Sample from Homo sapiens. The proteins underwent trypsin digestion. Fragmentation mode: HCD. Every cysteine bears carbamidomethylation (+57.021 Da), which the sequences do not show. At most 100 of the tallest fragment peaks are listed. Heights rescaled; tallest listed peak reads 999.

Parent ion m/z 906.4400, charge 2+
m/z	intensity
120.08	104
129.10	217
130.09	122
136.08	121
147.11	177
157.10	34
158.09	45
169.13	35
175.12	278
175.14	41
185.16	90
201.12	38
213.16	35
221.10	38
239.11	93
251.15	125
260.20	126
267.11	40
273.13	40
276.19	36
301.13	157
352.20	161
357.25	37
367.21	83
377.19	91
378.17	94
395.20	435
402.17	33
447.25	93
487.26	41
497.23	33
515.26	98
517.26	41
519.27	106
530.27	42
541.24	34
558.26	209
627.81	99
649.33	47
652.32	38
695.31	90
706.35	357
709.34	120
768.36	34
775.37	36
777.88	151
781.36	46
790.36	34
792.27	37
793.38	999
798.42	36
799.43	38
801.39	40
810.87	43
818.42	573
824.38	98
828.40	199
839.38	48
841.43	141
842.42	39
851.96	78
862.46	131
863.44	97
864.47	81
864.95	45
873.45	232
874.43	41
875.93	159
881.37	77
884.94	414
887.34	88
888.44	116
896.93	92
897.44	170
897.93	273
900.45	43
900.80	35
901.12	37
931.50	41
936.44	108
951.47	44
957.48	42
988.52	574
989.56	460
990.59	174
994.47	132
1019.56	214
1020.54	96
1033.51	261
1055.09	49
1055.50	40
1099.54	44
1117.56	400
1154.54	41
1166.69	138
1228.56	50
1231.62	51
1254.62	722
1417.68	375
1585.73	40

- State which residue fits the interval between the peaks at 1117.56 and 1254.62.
  Gap of 137.06 observed, consistent with residue mass 137.06 for histidine (H).

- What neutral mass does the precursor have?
  Applying (m/z − 1.00728) × 2 yields 1810.865 Da.

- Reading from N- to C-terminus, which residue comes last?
  R = arginine.

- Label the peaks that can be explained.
  m/z 175.12: y1
m/z 519.27: y4
m/z 818.42: y7
m/z 931.50: y8
m/z 988.52: y9
m/z 1117.56: y10
m/z 1254.62: y11
m/z 627.81: y11(2+)
m/z 1417.68: y12
m/z 709.34: y12(2+)
m/z 777.88: y13(2+)
m/z 828.40: y14(2+)
m/z 157.10: b1
m/z 395.20: b3
m/z 558.26: b4
m/z 695.31: b5
m/z 824.38: b6
m/z 994.47: b8
m/z 158.09: y1-NH3
m/z 801.39: y7-NH3
m/z 1099.54: y10-H2O
m/z 377.19: b3-H2O
m/z 129.10: a1
m/z 367.21: a3
m/z 530.27: a4
m/z 897.44: precursor-H2O(2+)
m/z 897.93: precursor-NH3(2+)
m/z 221.10: int. TH-H2O
m/z 239.11: int. TH
m/z 267.11: int. HE
m/z 273.13: int. HY-CO
m/z 301.13: int. HY
m/z 402.17: int. THY
m/z 136.08: imm. Y

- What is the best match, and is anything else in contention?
  (+43.01)-LTHYHEGLPTTWGTR (99%)

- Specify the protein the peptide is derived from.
  Multifunctional procollagen lysine hydroxylase and glycosyltransferase LH3 (PLOD3, O60568), residues 715 to 729.

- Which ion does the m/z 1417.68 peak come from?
  m/z 1417.68: y12, the last 12 residues (YHEGLPTTWGTR), charge 1+.